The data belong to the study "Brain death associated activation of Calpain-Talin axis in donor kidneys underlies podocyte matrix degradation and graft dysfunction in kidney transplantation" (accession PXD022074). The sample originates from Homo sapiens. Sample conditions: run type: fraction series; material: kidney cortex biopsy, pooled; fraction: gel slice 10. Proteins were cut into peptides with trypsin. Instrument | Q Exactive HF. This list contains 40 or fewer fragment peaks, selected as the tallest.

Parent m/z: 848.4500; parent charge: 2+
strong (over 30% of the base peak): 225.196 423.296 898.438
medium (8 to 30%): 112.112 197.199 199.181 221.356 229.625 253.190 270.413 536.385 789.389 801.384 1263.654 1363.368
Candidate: (+26)-LILGLMMPPAHYDAK
Reliability: tentative, 40%
Fragment matches: y7 801.384; y8 +P 898.438; b2 +(+26)-LI 253.190; b4 +LG 423.296; a1 112.112; a2 225.196